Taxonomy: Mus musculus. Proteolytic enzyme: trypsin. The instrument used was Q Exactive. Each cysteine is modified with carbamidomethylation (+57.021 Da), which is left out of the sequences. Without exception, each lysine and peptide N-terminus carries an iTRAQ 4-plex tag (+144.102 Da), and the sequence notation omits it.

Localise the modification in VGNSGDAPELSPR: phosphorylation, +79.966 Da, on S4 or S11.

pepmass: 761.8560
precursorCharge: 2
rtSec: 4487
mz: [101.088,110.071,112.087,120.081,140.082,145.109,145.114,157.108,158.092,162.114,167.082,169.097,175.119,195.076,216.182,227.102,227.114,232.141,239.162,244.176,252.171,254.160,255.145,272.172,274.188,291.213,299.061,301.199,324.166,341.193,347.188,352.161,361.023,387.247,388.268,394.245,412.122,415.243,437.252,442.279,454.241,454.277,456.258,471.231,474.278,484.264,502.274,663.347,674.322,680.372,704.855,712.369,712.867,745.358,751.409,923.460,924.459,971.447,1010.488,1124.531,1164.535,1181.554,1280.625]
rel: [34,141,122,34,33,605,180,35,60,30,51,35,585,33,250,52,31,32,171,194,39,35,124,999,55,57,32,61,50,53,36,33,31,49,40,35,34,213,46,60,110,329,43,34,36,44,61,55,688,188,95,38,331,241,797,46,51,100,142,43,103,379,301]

The modification is on S11: VGNSGDAPELS(+79.97)PR. Placement on S11 fits b6 at 674.322, b7 at 745.358 and b9 at 971.447; placement on S4 does not.

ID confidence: 99%
Fragment matches: imm R-NH3 = 112.087 | whole tag = 145.109 | y1-H2O = 157.108 | y1-NH3 = 158.092 | internal AP = 169.097 | y1 = 175.119 | a1 = 216.182 | internal PE = 227.102 | b1 = 244.176 | y2-H2O = 254.160 | y2-NH3 = 255.145 | y2 = 272.172 | b2 = 301.199 | y3-H3PO4 = 341.193 | a3 = 387.247 | b3 = 415.243 | y4-H3PO4 = 454.277 | a4 = 474.278 | b4-H2O = 484.264 | b4 = 502.274 | b6 = 674.322 | y6-H3PO4 = 680.372 | precursor-H3PO4++ = 712.867 | b7 = 745.358 | y7-H3PO4 = 751.409 | y9-H3PO4 = 923.460 | y9-H3PO4 13C = 924.459 | b9 = 971.447 | y10-H3PO4 = 1010.488 | y11-H3PO4 = 1124.531 | y12-H3PO4 = 1181.554